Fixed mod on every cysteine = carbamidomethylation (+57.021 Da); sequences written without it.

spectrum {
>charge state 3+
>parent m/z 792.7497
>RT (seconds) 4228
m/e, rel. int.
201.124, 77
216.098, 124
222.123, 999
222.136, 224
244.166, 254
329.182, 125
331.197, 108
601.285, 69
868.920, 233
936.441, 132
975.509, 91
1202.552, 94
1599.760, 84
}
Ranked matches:
  AGSLVVIHGDLIHQSFENQSPK [high]
Modified residues: none | Formula: C105H166N30O33 | Calculated mass: 2375.2234 Da | Precursor mass error: +1.6 ppm | Bonds covered: 7 of 21 | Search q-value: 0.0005 | Protein match: Phytanoyl-CoA dioxygenase domain-containing protein 1 (KK1_037776, A0A151RE36) | Protein positions: 229-250
Ions assigned:
* 201.124 = internal-SL
* 216.098 = b3
* 244.166 = y2
* 329.182 = b4
* 331.197 = y3
* 601.285 = y10++
* 868.920 = y15++
* 936.441 = y8

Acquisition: Source organism: Cajanus cajan. The sample: material: leaf. Digestion of the proteins employed trypsin. Tandem mass spectra were obtained on Q Exactive HF.